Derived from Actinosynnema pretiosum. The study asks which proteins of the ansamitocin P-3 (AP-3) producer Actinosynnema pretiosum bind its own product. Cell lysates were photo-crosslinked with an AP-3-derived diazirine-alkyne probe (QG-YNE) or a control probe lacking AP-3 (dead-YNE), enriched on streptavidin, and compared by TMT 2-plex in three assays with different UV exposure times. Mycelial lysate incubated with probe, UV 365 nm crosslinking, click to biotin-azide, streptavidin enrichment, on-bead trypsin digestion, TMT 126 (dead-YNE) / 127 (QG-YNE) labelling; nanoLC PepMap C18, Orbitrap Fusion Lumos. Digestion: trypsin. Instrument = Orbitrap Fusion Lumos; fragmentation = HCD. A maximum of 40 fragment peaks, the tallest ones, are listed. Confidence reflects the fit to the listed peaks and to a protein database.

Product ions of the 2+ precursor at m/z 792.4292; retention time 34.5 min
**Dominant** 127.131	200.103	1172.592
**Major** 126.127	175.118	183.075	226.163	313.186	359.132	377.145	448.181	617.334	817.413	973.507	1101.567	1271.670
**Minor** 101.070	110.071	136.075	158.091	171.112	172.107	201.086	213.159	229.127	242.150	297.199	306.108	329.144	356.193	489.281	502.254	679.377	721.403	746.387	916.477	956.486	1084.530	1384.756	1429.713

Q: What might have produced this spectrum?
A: AQLVAQGVAEQLSNR
Est. probability: 99%
Runners-up: n/a

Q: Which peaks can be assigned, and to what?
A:
101.070,immonium Q
158.091,y1-NH3
171.112,internal VA
172.107,a2
175.118,y1
183.075,b2-NH3
200.103,b2
201.086,internal AE
213.159,internal LV
242.150,internal QL
313.186,b3
329.144,internal AEQ
356.193,internal VAQG
489.281,y4
617.334,y5
746.387,y6
817.413,y7
916.477,y8
956.486,y9-NH3
973.507,y9
1084.530,y10-NH3
1101.567,y10
1172.592,y11
1271.670,y12
1384.756,y13

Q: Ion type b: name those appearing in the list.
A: b2 and b3.

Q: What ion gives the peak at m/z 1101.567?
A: The peak at m/z 1101.567 is assigned to y10, which represents the last 10 residues (QGVAEQLSNR), charge 1+.

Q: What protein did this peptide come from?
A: Small ribosomal subunit protein uS3 (rpsC, A0AA45L2V8), residues 112 to 126.